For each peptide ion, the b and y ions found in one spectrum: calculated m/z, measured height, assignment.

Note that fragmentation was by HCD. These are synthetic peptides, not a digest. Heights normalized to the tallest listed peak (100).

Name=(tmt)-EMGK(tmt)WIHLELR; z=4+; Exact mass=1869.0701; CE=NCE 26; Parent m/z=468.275
175.119 4 [y1]
265.668 2 [y4++]
288.203 18 [y2]
334.198 36 [y5++]
359.213 2 [b1]
390.740 3 [y6++]
417.246 23 [y3]
447.590 43 [b7+++]
452.770 50 [b4++]
485.285 8 [b8+++]
504.629 3 [y10+++]
528.299 17 [b9+++]
530.330 57 [y4]
545.810 75 [b5++]
565.993 3 [b10+++]
602.352 100 [b6++]
667.389 43 [y5]
670.881 11 [b7++]
780.473 4 [y6]
//

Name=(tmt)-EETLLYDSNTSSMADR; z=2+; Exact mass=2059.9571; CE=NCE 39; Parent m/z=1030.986
175.119 100 [y1]
290.146 7 [y2]
359.213 53 [b1]
361.183 6 [y3]
488.255 65 [b2]
492.223 8 [y4]
579.255 7 [y5]
589.303 78 [b3]
666.288 10 [y6]
702.387 81 [b4]
767.335 9 [y7]
815.471 69 [b5]
881.378 7 [y8]
968.410 94 [y9]
978.535 17 [b6]
1083.437 17 [y10]
1093.562 40 [b7]
1180.594 10 [b8]
1246.500 26 [y11]
1294.636 7 [b9]
1359.584 16 [y12]
1395.684 4 [b10]
1472.669 13 [y13]
1573.716 7 [y14]
//

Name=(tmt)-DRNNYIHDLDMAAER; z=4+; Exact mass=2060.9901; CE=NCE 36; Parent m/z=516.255
175.119 25 [y1]
251.153 3 [b2++]
304.162 6 [y2]
345.197 3 [b1]
365.196 12 [b4++]
375.199 23 [y3]
381.535 28 [b7+++]
419.877 89 [b8+++]
446.236 52 [y4]
446.727 46 [b5++]
457.572 2 [b9+++]
495.914 54 [b10+++]
501.298 2 [b2]
503.269 100 [b6++]
571.799 22 [b7++]
577.276 47 [y5]
629.312 64 [b8++]
685.854 2 [b9++]
692.303 51 [y6]
743.368 24 [b10++]
805.387 11 [y7]
892.447 5 [b5]
920.414 6 [y8]
1005.531 5 [b6]
1057.473 2 [y9]
//

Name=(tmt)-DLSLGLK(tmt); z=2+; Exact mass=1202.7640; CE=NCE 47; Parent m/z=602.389
345.197 100 [b1]
376.276 38 [y1]
430.294 22 [y6++]
458.281 30 [b2]
489.360 10 [y2]
545.313 45 [b3]
546.381 25 [y3]
658.397 11 [b4]
659.465 8 [y4]
715.419 24 [b5]
746.497 8 [y5]
828.503 4 [b6]
859.581 6 [y6]
//

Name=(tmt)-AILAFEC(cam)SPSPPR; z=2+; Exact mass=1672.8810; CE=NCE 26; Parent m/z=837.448
175.119 10 [y1]
301.207 77 [b1]
369.224 24 [y3]
414.291 100 [b2]
527.375 73 [b3]
553.309 21 [y5]
598.413 66 [b4]
640.341 11 [y6]
745.481 20 [b5]
800.372 48 [y7]
874.524 33 [b6]
929.415 18 [y8]
1034.554 17 [b7]
1076.483 41 [y9]
1121.586 27 [b8]
1147.520 61 [y10]
1260.604 74 [y11]
1305.671 36 [b10]
1373.688 54 [y12]
//

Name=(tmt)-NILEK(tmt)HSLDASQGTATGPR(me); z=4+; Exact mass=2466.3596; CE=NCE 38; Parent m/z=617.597
172.108 3 [y3++]
189.135 8 [y1]
286.187 4 [y2]
343.209 16 [y3]
344.213 8 [b1]
398.585 20 [b6+++]
427.596 35 [b7+++]
444.257 28 [y4]
457.297 11 [b2]
465.290 7 [b8+++]
503.633 100 [b9+++]
515.294 27 [y5]
527.312 27 [b10+++]
528.845 46 [b5++]
556.322 13 [b11+++]
570.381 5 [b3]
597.374 23 [b6++]
599.009 5 [b12+++]
616.341 16 [y6]
618.016 37 [b13+++]
640.890 12 [b7++]
673.363 52 [y7]
675.377 5 [b15+++]
697.432 6 [b8++]
699.424 7 [b4]
754.945 37 [b9++]
790.464 14 [b10++]
801.421 13 [y8]
833.980 13 [b11++]
888.453 8 [y9]
898.009 4 [b12++]
926.520 3 [b13++]
959.490 3 [y10]
1074.517 4 [y11]
//

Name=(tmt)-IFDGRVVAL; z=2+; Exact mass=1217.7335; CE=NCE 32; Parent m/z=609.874
132.102 7 [y1]
203.139 19 [y2]
302.207 3 [y3]
343.254 39 [b1]
409.740 33 [b5++]
459.274 11 [b6++]
490.323 9 [b2]
508.808 26 [b7++]
544.327 30 [b8++]
605.350 94 [b3]
614.398 100 [y6]
662.371 2 [b4]
729.425 4 [y7]
876.494 17 [y8]
//

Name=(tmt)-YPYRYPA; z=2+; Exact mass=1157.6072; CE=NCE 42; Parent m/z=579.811
187.108 70 [y2]
350.171 10 [y3]
393.234 100 [b1]
405.229 35 [b4++]
490.286 8 [b2]
506.272 4 [y4]
653.350 22 [b3]
669.336 3 [y5]
766.388 43 [y6]
//

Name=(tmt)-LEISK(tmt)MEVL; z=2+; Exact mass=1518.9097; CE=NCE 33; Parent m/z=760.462
231.170 5 [y2]
343.254 23 [b1]
472.297 23 [b2]
515.339 9 [b5++]
580.859 10 [b6++]
585.381 12 [b3]
645.381 100 [b7++]
672.413 7 [b4]
694.915 85 [b8++]
848.511 5 [y5]
935.543 13 [y6]
1048.627 10 [y7]
1177.670 14 [y8]
//

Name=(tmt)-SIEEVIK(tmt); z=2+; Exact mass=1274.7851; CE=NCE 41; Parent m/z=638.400
317.202 77 [b1]
376.276 92 [y1]
430.286 30 [b2]
489.360 54 [y2]
559.329 47 [b3]
588.428 29 [y3]
688.371 100 [b4]
717.471 20 [y4]
787.440 56 [b5]
846.513 20 [y5]
900.524 19 [b6]
959.597 10 [y6]
//

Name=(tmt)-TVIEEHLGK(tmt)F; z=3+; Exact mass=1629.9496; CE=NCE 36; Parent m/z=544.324
166.086 2 [y1]
331.218 10 [b1]
415.758 6 [y5++]
430.286 28 [b2]
469.761 28 [b6++]
523.344 10 [y2]
526.303 2 [b7++]
543.370 29 [b3]
554.814 3 [b8++]
580.366 100 [y3]
672.413 58 [b4]
693.450 64 [y4]
801.456 97 [b5]
830.509 5 [y5]
938.514 5 [b6]
959.551 2 [y6]
1088.594 2 [y7]
//

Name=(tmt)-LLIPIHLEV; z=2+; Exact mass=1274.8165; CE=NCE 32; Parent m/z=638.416
343.254 3 [b1]
360.213 2 [y3]
456.338 8 [b2]
458.813 100 [b6++]
497.272 10 [y4]
515.355 26 [b7++]
569.422 30 [b3]
579.876 36 [b8++]
666.475 3 [b4]
707.409 3 [y6]
779.559 54 [b5]
916.618 3 [b6]
//

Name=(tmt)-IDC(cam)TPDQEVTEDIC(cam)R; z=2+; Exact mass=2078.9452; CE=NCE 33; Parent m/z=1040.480
175.119 25 [y1]
335.150 10 [y2]
343.254 43 [b1]
448.234 100 [y3]
458.281 98 [b2]
563.261 26 [y4]
618.312 28 [b3]
692.303 2 [y5]
719.360 51 [b4]
793.351 11 [y6]
892.419 18 [y7]
931.439 55 [b6]
1021.462 6 [y8]
1059.498 7 [b7]
1149.521 39 [y9]
1188.540 16 [b8]
1264.547 2 [y10]
1287.609 8 [b9]
1361.600 27 [y11]
1462.648 4 [y12]
1517.699 3 [b11]
1622.678 11 [y13]
1632.726 9 [b12]
1737.705 5 [y14]
//

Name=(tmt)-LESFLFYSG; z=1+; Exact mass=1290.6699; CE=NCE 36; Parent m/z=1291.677
343.254 32 [b1]
472.297 59 [b2]
559.329 83 [b3]
706.397 100 [b4]
819.481 70 [b5]
966.550 24 [b6]
1129.613 4 [b7]
//